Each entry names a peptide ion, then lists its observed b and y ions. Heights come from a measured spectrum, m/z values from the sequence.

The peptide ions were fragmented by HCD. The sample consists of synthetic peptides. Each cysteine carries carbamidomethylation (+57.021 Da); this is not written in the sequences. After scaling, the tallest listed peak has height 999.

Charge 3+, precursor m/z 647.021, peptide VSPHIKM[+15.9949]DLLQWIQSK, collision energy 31
147.11:350 (y1);
187.11:340 (b2);
234.14:410 (y2);
284.16:40 (b3);
331.19:40 (y5++);
362.20:519 (y3);
462.73:160 (b8++);
475.29:490 (y4);
519.28:210 (b9++);
534.30:240 (b5);
575.82:70 (b10++);
639.33:30 (y10++);
639.85:160 (b11++);
661.37:999 (y5);
703.38:80 (y11++);
732.89:60 (b12++);
759.92:80 (y12++);
789.43:879 (y6);
809.43:40 (b7);
828.45:160 (y13++);
853.46:50 (b14++);
876.98:290 (y14++);
902.51:460 (y7);
920.49:100 (y15++);
924.46:100 (b8);
1015.59:70 (y8);
1037.54:70 (b9);
1130.62:30 (y9);
1150.63:60 (b10);
1278.69:70 (b11)

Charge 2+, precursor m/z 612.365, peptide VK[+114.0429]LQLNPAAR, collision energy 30
175.12:60 (y1);
246.16:30 (y2);
317.19:20 (y3);
342.21:160 (b2);
385.22:20 (y7++);
414.25:260 (y4);
455.30:90 (b3);
528.29:200 (y5);
562.83:200 (y9++);
583.36:30 (b4);
641.37:260 (y6);
696.44:30 (b5);
769.43:450 (y7);
810.48:40 (b6);
882.52:999 (y8);
1124.65:20 (y9)

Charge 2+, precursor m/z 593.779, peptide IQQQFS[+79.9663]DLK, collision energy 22
147.11:130 (y1);
242.15:999 (b2);
260.20:180 (y2);
370.21:210 (b3);
375.22:40 (y3);
473.21:120 (y7++);
498.27:90 (b4);
537.24:310 (y8++);
542.22:120 (y4);
645.34:60 (b5);
689.29:160 (y5);
817.35:90 (y6);
945.41:400 (y7)

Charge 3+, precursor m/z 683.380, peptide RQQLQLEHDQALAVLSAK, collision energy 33
147.11:257 (y1);
218.15:175 (y2);
305.18:270 (y3);
327.69:54 (b5++);
384.23:13 (b6++);
413.23:54 (b3);
418.27:162 (y4);
526.31:108 (b4);
574.79:405 (b9++);
576.82:203 (y11++);
588.37:81 (y6);
638.82:526 (b10++);
654.37:230 (b5);
674.34:891 (b11++);
701.46:95 (y7);
730.88:567 (b12++);
766.40:999 (b13++);
772.49:122 (y8);
815.94:324 (b14++);
872.48:67 (b15++);
896.49:486 (b7);
900.55:81 (y9);
1015.58:175 (y10);
1033.55:54 (b8);
1148.58:40 (b9);
1152.64:95 (y11);
1281.68:13 (y12)

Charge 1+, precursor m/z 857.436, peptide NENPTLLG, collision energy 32
189.12:60 (y2);
244.09:999 (b2);
302.21:90 (y3);
358.14:609 (b3);
455.19:60 (b4);
500.31:599 (y5);
556.24:200 (b5);
669.32:210 (b6);
782.40:150 (b7)

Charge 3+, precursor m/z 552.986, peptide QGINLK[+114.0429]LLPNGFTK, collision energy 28
147.11:10 (y1);
186.09:10 (b2);
248.16:20 (y2);
299.17:20 (b3);
332.18:180 (y6++);
384.72:10 (b6++);
388.72:40 (y7++);
413.21:30 (b4);
441.26:20 (b7++);
452.25:30 (y4);
497.81:20 (b8++);
526.30:70 (b5);
566.29:50 (y5);
622.87:20 (y10++);
663.35:999 (y6);
679.89:10 (y11++);
736.44:10 (y12++);
768.44:50 (b6);
776.43:150 (y7);
881.52:70 (b7);
889.51:140 (y8);
994.60:10 (b8)

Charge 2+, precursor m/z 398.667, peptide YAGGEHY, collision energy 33
182.08:60 (y1);
235.11:150 (b2);
319.14:999 (y2);
448.18:50 (y3);
505.20:80 (y4);
562.23:719 (y5);
615.25:110 (b6);
633.26:679 (y6)

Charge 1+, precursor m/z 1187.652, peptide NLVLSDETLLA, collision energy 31
203.14:10 (y2);
228.13:440 (b2);
327.20:999 (b3);
440.29:290 (b4);
527.32:90 (b5);
771.39:90 (b7);
872.44:160 (b8);
985.52:80 (b9);
1098.60:10 (b10)

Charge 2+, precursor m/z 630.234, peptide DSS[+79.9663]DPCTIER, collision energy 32
175.12:150 (y1);
203.07:120 (b2);
304.16:120 (y2);
370.06:10 (b3);
388.19:819 (y6++);
417.25:90 (y3);
445.71:20 (y7++);
485.09:10 (b4);
518.29:220 (y4);
678.32:280 (y5);
775.38:999 (y6);
890.40:100 (y7)

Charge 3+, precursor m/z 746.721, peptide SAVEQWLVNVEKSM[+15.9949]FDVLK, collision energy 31
147.11:280 (y1);
159.08:859 (b2);
258.14:629 (b3);
260.20:330 (y2);
359.27:170 (y3);
387.19:240 (b4);
474.29:60 (y4);
492.27:100 (y8++);
515.25:110 (b5);
556.79:100 (y9++);
606.32:110 (y10++);
621.36:50 (y5);
663.34:460 (y11++);
701.33:90 (b6);
712.88:629 (y12++);
768.40:40 (y6);
769.42:689 (y13++);
814.41:50 (b7);
855.43:330 (y7);
862.46:999 (y14++);
926.49:480 (y15++);
983.52:210 (y8);
991.01:819 (y16++);
1040.54:260 (y17++);
1112.57:260 (y9);
1211.63:140 (y10);
1325.68:360 (y11);
1424.75:180 (y12);
1537.83:70 (y13)